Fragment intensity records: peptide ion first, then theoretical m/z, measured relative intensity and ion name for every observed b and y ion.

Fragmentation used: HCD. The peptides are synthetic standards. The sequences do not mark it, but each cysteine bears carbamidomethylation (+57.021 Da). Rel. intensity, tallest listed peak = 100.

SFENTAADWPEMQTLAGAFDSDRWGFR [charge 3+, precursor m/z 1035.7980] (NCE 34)
175.119 ... 47 "y1"
235.108 ... 51 "b2"
283.148 ... 5 "y4^2"
322.187 ... 6 "y2"
361.198 ... 4 "y5^2"
364.150 ... 14 "b3"
379.209 ... 8 "y3"
462.228 ... 5 "y7^2"
478.193 ... 6 "b4"
565.288 ... 28 "y4"
579.241 ... 12 "b5"
657.305 ... 14 "y11^2"
721.389 ... 47 "y5"
749.365 ... 10 "y13^2"
799.889 ... 8 "y14^2"
863.918 ... 10 "y15^2"
923.448 ... 31 "y7"
929.439 ... 17 "y16^2"
993.960 ... 8 "y17^2"
1042.486 ... 100 "y18^2"
1135.526 ... 80 "y19^2"
1228.558 ... 26 "y21^2"
1264.077 ... 15 "y22^2"
1364.093 ... 6 "b24^2"
1384.639 ... 6 "y12"

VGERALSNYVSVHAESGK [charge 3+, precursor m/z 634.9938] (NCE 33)
147.113 ... 12 "y1"
157.097 ... 3 "b2"
204.134 ... 9 "y2"
291.166 ... 21 "y3"
313.685 ... 1 "b6^2"
314.656 ... 22 "y6^2"
364.190 ... 6 "y7^2"
407.706 ... 12 "y8^2"
414.222 ... 9 "b8^2"
420.209 ... 15 "y4"
442.241 ... 4 "b4"
457.241 ... 6 "y9^2"
491.246 ... 41 "y5"
495.754 ... 12 "b9^2"
513.278 ... 4 "b5"
538.772 ... 2 "y10^2"
545.288 ... 3 "b10^2"
588.804 ... 4 "b11^2"
626.362 ... 12 "b6"
628.305 ... 57 "y6"
639.310 ... 1 "y12^2"
706.868 ... 5 "b13^2"
713.394 ... 12 "b7"
727.373 ... 17 "y7"
742.386 ... 4 "b14^2"
806.908 ... 5 "b15^2"
809.421 ... 4 "y15^2"
814.405 ... 88 "y8"
827.437 ... 100 "b8"
850.424 ... 2 "b16^2"
878.934 ... 2 "b17^2"
902.453 ... 4 "y17^2"
913.474 ... 21 "y9"
990.500 ... 49 "b9"
1076.537 ... 4 "y10"
1089.569 ... 6 "b10"
1176.601 ... 7 "b11"
1190.580 ... 1 "y11"
1275.669 ... 9 "b12"

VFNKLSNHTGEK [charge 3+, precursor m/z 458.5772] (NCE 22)
147.113 ... 7 "y1"
247.144 ... 19 "b2"
276.155 ... 1 "y2"
286.145 ... 6 "y5^2"
333.177 ... 4 "y3"
343.167 ... 2 "y6^2"
345.203 ... 1 "b6^2"
361.187 ... 2 "b3"
386.683 ... 4 "y7^2"
402.224 ... 1 "b7^2"
434.225 ... 11 "y4"
443.225 ... 7 "y8^2"
470.754 ... 7 "b8^2"
489.282 ... 1 "b4"
507.272 ... 10 "y9^2"
521.277 ... 4 "b9^2"
549.788 ... 1 "b10^2"
564.294 ... 100 "y10^2"
571.283 ... 3 "y5"
602.366 ... 1 "b5"
614.309 ... 14 "b11^2"
637.828 ... 76 "y11^2"
685.326 ... 2 "y6"
689.398 ... 1 "b6"
772.358 ... 4 "y7"
803.441 ... 1 "b7"
885.442 ... 4 "y8"
1013.537 ... 1 "y9"

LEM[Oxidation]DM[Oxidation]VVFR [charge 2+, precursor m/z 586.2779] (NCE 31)
175.119 ... 56 "y1"
243.134 ... 80 "b2"
322.187 ... 85 "y2"
421.256 ... 78 "y3"
465.215 ... 38 "y7^2"
505.196 ... 13 "b4"
520.324 ... 49 "y4"
667.360 ... 32 "y5"
782.387 ... 61 "y6"
929.422 ... 100 "y7"
1058.464 ... 32 "y8"

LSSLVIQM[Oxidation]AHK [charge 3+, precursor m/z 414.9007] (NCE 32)
147.113 ... 16 "y1"
201.123 ... 81 "b2"
284.172 ... 30 "y2"
288.155 ... 38 "b3"
315.655 ... 3 "y5^2"
355.209 ... 18 "y3"
372.197 ... 21 "y6^2"
401.239 ... 2 "b4"
421.731 ... 21 "y7^2"
478.273 ... 9 "y8^2"
500.308 ... 3 "b5"
502.244 ... 20 "y4"
521.789 ... 6 "y9^2"
630.303 ... 50 "y5"
743.387 ... 100 "y6"
842.455 ... 44 "y7"
955.539 ... 3 "y8"

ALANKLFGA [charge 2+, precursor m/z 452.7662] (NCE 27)
147.076 ... 17 "y2"
185.128 ... 51 "b2"
256.166 ... 5 "b3"
294.145 ... 6 "y3"
306.197 ... 1 "b6^2"
325.187 ... 1 "y6^2"
360.706 ... 3 "y7^2"
370.208 ... 1 "b4"
379.732 ... 1 "b7^2"
407.229 ... 2 "y4"
408.242 ... 1 "b8^2"
417.248 ... 8 "y8^2"
498.303 ... 2 "b5"
535.324 ... 8 "y5"
611.388 ... 7 "b6"
649.367 ... 24 "y6"
720.404 ... 100 "y7"
758.456 ... 8 "b7"
815.477 ... 2 "b8"
833.488 ... 3 "y8"

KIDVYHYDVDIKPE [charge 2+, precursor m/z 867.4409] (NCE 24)
148.060 ... 1 "y1"
242.186 ... 4 "b2"
245.113 ... 100 "y2"
357.213 ... 4 "b3"
373.208 ... 16 "y3"
456.282 ... 4 "b4"
486.292 ... 16 "y4"
517.751 ... 1 "b8^2"
567.285 ... 1 "b9^2"
601.319 ... 2 "y5"
619.345 ... 4 "b5"
624.798 ... 12 "b10^2"
681.340 ... 11 "b11^2"
689.338 ... 1 "y11^2"
700.388 ... 3 "y6"
745.388 ... 21 "b12^2"
746.851 ... 3 "y12^2"
756.404 ... 7 "b6"
793.914 ... 5 "b13^2"
803.393 ... 3 "y13^2"
815.415 ... 2 "y7"
919.467 ... 4 "b7"
978.478 ... 3 "y8"
1034.494 ... 5 "b8"
1115.537 ... 3 "y9"
1133.563 ... 4 "b9"
1248.589 ... 14 "b10"
1278.600 ... 2 "y10"
1361.674 ... 10 "b11"
1377.668 ... 1 "y11"
1489.769 ... 5 "b12"

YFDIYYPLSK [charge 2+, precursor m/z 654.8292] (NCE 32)
147.113 ... 3 "y1"
234.145 ... 18 "y2"
311.139 ... 17 "b2"
347.229 ... 2 "y3"
426.166 ... 42 "b3"
444.282 ... 100 "y4"
539.250 ... 2 "b4"
607.345 ... 29 "y5"
702.313 ... 1 "b5"
770.408 ... 30 "y6"
883.492 ... 15 "y7"
998.519 ... 41 "y8"
1145.588 ... 7 "y9"

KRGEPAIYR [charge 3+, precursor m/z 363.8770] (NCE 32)
175.119 ... 98 "y1"
236.137 ... 8 "b4^2"
284.664 ... 15 "b5^2"
285.203 ... 4 "b2"
310.182 ... 7 "y5^2"
320.182 ... 7 "b6^2"
338.182 ... 100 "y2"
342.225 ... 3 "b3"
451.266 ... 90 "y3"
471.267 ... 48 "b4"
481.264 ... 4 "y8^2"
522.303 ... 66 "y4"
568.320 ... 4 "b5"
619.356 ... 17 "y5"
639.357 ... 20 "b6"

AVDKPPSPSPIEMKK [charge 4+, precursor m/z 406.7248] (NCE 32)
147.113 ... 38 "y1"
171.113 ... 49 "b2"
203.628 ... 3 "y3^2"
256.147 ... 2 "b5^2"
275.208 ... 33 "y2"
286.140 ... 4 "b3"
304.674 ... 6 "b6^2"
310.509 ... 5 "y8^3"
324.691 ... 3 "y5^2"
348.190 ... 1 "b7^2"
373.217 ... 64 "y6^2"
396.716 ... 2 "b8^2"
404.222 ... 7 "y11^3"
406.248 ... 39 "y3"
414.235 ... 5 "b4"
416.733 ... 8 "y7^2"
465.260 ... 23 "y8^2"
493.262 ... 3 "b14^3"
508.776 ... 5 "y9^2"
511.287 ... 14 "b5"
518.285 ... 8 "y14^3"
535.291 ... 58 "y4"
557.302 ... 14 "y10^2"
605.829 ... 61 "y11^2"
648.375 ... 31 "y5"
669.876 ... 2 "y12^2"
695.372 ... 5 "b7"
745.428 ... 100 "y6"
832.460 ... 25 "y7"
879.457 ... 2 "b9"
929.512 ... 18 "y8"
1016.544 ... 7 "y9"
1113.597 ... 9 "y10"
1210.650 ... 2 "y11"